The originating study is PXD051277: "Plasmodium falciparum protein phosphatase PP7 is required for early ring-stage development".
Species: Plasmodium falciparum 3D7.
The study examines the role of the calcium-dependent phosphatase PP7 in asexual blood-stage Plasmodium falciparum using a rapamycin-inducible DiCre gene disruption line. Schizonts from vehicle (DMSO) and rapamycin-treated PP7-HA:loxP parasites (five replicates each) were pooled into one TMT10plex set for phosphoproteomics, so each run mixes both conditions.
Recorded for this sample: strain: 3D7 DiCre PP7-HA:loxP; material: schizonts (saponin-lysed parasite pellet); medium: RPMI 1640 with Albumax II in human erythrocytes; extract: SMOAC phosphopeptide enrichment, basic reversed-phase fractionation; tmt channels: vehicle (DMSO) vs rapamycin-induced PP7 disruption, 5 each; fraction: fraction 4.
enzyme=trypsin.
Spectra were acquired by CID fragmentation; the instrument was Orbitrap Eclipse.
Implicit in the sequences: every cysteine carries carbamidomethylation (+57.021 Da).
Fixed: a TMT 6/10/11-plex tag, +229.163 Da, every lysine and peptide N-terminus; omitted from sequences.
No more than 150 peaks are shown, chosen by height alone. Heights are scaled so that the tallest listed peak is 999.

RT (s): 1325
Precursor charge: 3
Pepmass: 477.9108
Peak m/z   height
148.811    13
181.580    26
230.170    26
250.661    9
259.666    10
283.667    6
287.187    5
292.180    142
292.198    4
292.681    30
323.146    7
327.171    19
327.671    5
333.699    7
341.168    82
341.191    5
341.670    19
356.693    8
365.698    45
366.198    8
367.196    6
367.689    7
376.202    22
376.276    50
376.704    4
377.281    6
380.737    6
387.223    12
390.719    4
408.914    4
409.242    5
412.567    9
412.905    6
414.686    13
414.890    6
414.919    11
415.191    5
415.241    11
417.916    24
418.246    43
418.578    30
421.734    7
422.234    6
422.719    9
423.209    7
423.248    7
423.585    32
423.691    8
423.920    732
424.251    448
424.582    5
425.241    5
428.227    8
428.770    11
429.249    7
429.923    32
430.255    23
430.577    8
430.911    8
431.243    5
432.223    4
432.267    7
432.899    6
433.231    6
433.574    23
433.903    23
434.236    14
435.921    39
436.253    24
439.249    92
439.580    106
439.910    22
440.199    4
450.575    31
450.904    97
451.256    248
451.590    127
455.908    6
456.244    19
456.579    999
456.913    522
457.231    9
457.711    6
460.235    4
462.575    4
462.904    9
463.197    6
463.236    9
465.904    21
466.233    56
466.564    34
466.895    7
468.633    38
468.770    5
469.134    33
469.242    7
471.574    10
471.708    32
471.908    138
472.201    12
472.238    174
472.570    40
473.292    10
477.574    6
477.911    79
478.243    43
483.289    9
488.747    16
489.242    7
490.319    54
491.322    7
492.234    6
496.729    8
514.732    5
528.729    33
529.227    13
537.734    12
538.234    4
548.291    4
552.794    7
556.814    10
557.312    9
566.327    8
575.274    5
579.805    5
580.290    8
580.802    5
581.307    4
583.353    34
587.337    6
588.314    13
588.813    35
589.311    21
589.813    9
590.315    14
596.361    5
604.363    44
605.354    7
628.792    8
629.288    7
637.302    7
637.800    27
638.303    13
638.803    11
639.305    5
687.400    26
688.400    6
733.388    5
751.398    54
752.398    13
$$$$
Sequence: RNT(+79.97)M(+15.99)NNK (99%)
PTMs: phosphorylation on T3 and oxidation on M4; Calculated mass: 1430.7107 Da; Matched intensity: 47%; Bonds covered: 5 of 6; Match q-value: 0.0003; Protein match: V-type proton ATPase subunit a, putative (PF3D7_0806800, Q8IAQ8); Taxon: Plasmodium falciparum; Order taken from the database: R1-N2
Ion assignments:
ion	m/z
y(1)	376.276
y(2)	490.319
y(3)	604.363
y(4)	751.398
y(4)^2+	376.202
b(2)^2+	250.661
b(3)^2+	341.168
b(4)^2+	414.686
b(5)^2+	471.708
b(6)^2+	528.729
y(2)-NH3	473.292
y(3)-NH3	587.337
y(4)-CH4SO	687.400
y(4)-H2O	733.388
y(4)-NH3^2+	367.689
b(2)-NH3	483.289
b(3)-H3PO4	583.353
b(3)-H3PO4^2+	292.180
b(4)-H3PO4^2+	365.698
b(5)-H3PO4^2+	422.719
b(5)-NH3^2+	463.197
precursor-CH4SO^3+	456.579
precursor-H2O^3+	471.908
precursor-NH3^3+	472.238
precursor^3+	477.911
tag ion	230.170
b(3)-H3PO4^2+ isotope	292.681
b(3)^2+ isotope	341.670
b(4)-H3PO4^2+ isotope	366.198
y(4)^2+ isotope	376.704
y(1) isotope	377.281
b(4)^2+ isotope	415.191
precursor-CH4SO^3+ isotope	456.913
precursor-NH3^3+ isotope	472.570
precursor^3+ isotope	478.243
y(2) isotope	491.322
b(6)^2+ isotope	529.227
y(4)-CH4SO isotope	688.400
y(4) isotope	752.398